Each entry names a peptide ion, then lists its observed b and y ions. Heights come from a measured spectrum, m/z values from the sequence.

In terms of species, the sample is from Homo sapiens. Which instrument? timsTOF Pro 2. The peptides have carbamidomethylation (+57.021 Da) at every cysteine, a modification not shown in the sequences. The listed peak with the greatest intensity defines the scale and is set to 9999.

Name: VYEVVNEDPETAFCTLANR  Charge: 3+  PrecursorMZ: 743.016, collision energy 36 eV
263.139/7756 b2,
360.199/6794 y3,
491.250/7111 b4,
574.331/9999 y5,
590.318/5987 b5,
640.309/6098 y11++,
734.361/5937 y6,
881.430/7272 y7,
918.433/9414 y16++,
948.431/3263 b8,
952.467/4279 y8,
1053.515/1444 y9,
1174.526/2085 b10,
1275.574/5297 b11

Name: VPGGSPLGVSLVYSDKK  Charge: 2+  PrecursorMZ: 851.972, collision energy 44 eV
398.203/8539 b5,
477.267/9999 y4,
640.330/7367 y5,
852.483/6142 y7,
939.515/3156 y8,
1095.604/1345 y10,
1226.678/8944 b13,
1305.741/4443 y12,
1506.816/5966 y15

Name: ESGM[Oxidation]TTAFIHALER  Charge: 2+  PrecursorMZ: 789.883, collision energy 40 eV
623.234/5688 b6,
625.342/8822 y5,
954.424/9608 b9,
956.531/9999 y8,
1057.579/6469 y9

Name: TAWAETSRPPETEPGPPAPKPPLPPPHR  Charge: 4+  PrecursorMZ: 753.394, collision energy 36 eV
359.171/5781 b3,
430.208/8193 b4,
455.767/9999 y8++,
506.283/6445 y4,
603.336/6865 y5,
777.949/9579 y15++,
892.994/6987 y17++,
910.526/7651 y8,
1303.763/3012 y12

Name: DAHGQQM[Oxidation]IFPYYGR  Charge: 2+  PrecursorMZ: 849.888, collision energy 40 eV
324.130/9999 b3,
395.204/7778 y3,
509.210/5278 b5,
558.267/3889 y4,
637.269/8539 b6,
655.320/8612 y5,
784.304/6249 b7,
802.388/4235 y6,
897.388/8471 b8,
1044.457/6596 b9,
1375.646/8261 y11

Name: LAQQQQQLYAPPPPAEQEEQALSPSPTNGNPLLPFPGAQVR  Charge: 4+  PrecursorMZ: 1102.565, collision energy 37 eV
436.243/7240 y8++,
597.853/9135 y11++,
627.357/7182 y6,
774.426/7123 y7,
825.421/5288 b7,
871.478/5117 y8,
882.973/9999 y17++,
1172.606/6323 b10,
1194.699/5288 y11,
1269.659/5976 b11

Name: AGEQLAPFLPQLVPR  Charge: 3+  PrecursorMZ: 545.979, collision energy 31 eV
355.221/8422 y6++,
386.167/7953 b4,
484.324/9999 y4,
499.251/7836 b5,
570.288/5732 b6,
612.383/4443 y5,
667.341/8246 b7,
709.436/9472 y6,
814.409/3332 b8,
1066.641/5380 y9

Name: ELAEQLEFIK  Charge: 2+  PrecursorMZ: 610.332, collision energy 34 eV
243.134/4062 b2,
260.197/5156 y2,
407.265/3891 y3,
443.214/5131 b4,
536.308/4668 y4,
571.272/2391 b5,
649.392/9999 y5,
684.356/3025 b6,
777.451/4553 y6,
906.493/4121 y7,
960.467/1584 b8,
977.530/3313 y8

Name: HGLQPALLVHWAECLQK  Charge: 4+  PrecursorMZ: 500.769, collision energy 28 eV
308.172/9613 b3,
436.230/6703 b4,
536.256/6703 y8++,
604.320/2142 b6,
642.332/9999 y10++,
677.329/6152 y5,
698.874/8129 y11++,
830.488/9667 b8,
1071.504/8681 y8,
1170.572/5878 y9

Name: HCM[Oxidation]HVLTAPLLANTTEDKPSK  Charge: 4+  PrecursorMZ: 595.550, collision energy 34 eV
298.097/7040 b2,
341.133/5810 b5++,
402.709/6713 y7++,
445.132/4331 b3,
448.199/7114 b7++,
459.293/4729 y4,
483.718/9999 b8++,
532.244/7328 b9++,
574.320/5742 y5,
582.191/7582 b4,
588.786/7724 b10++,
645.328/5522 b11++,
658.856/4692 y12++,
680.847/3645 b12++,
681.260/7436 b5,
703.362/4621 y6,
707.383/6572 y13++,
742.901/6933 y14++,
793.425/1263 y15++,
804.410/2851 y7,
903.437/3681 b16++,
905.457/5380 y8,
966.428/2888 b8,
1019.500/1913 y9,
1073.525/2491 b19++,
1090.537/1227 y10,
1176.565/3755 b10,
1203.622/4079 y11

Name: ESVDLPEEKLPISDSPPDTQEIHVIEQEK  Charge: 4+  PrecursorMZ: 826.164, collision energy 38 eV
431.177/7636 b4,
514.251/5024 b9++,
533.257/5829 y4,
544.261/8442 b5,
646.341/2763 y5,
734.868/5278 y12++,
745.409/4672 y6,
770.357/3567 b7,
783.394/8642 y13++,
820.407/9999 b15++,
831.920/8241 y14++,
868.933/8842 b16++,
875.436/7436 y15++,
882.468/3618 y7,
917.459/5327 b17++,
932.950/5927 y16++,
976.466/8090 y17++,
1025.497/5073 b19++,
1027.494/5878 b9,
1033.008/5878 y18++,
1081.534/4321 y19++,
1140.578/3266 b10,
1237.631/4521 b11,
1565.781/553 y13